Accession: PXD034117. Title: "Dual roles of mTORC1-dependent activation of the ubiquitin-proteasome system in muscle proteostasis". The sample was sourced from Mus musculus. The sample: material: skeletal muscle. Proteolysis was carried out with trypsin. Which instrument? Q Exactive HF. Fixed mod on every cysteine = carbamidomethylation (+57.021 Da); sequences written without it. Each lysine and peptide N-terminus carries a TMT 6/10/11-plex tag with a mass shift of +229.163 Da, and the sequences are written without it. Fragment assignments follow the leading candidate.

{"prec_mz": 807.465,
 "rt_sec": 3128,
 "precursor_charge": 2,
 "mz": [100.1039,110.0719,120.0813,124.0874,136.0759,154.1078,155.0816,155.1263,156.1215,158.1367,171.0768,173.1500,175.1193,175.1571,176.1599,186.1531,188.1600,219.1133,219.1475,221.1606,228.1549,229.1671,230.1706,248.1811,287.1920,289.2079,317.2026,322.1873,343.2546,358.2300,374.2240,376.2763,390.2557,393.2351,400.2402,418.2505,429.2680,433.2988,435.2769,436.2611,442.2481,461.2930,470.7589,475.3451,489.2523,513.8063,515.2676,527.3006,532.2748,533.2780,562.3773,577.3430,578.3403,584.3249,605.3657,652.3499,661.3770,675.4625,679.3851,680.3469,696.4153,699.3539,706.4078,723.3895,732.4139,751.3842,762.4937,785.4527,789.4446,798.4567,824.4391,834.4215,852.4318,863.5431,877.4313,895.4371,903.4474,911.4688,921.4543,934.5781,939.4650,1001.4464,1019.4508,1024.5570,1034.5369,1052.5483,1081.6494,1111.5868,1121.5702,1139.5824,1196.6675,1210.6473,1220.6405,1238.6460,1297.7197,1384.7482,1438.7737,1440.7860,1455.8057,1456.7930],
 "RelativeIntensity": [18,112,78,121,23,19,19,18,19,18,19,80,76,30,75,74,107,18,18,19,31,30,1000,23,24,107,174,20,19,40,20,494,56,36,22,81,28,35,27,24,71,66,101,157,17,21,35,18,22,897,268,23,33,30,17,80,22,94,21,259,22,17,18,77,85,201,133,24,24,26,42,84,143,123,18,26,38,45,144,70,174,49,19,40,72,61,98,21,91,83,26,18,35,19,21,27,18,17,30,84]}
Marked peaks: 376.2763 = y_1 +K | 475.3451 = y_2 +V | 562.3773 = y_3 +S | 675.4625 = y_4 +L | 762.4937 = y_5 +S | 863.5431 = y_6 +T | 934.5781 = y_7 +A | 1081.6494 = y_8 +F | 1196.6675 = y_9 +D | 1297.7197 = y_10 +T | 317.2026 = b_1 +S | 418.2505 = b_2 +T | 533.2780 = b_3 +D | 680.3469 = b_4 +F | 751.3842 = b_5 +A | 852.4318 = b_6 +T | 939.4650 = b_7 +S | 1052.5483 = b_8 +L | 1139.5824 = b_9 +S | 1238.6460 = b_10 +V | 400.2402 = b_2-18 | 515.2676 = b_3-18 | 834.4215 = b_6-18 | 921.4543 = b_7-18 | 1034.5369 = b_8-18 | 1121.5702 = b_9-18 | 1220.6405 = b_10-18 | 289.2079 = a_1 | 390.2557 = a_2 | 652.3499 = a_4 | 723.3895 = a_5 | 824.4391 = a_6 | 911.4688 = a_7 | 1024.5570 = a_8 | 1111.5868 = a_9 | 1210.6473 = a_10 | 798.4567 = parent-18(2+) | 219.1133 = int FA | 120.0813 = imm. F | 230.1706 = whole tag
Assignment: STDFATSLSVK [confident]
Mods: only the fixed ones
Monoisotopic mass: 1612.9078 Da
Bond coverage: 10 of 10
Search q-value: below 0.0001
Protein: Titin (Ttn, A2ASS6)
Observed mass: 1612.915 Da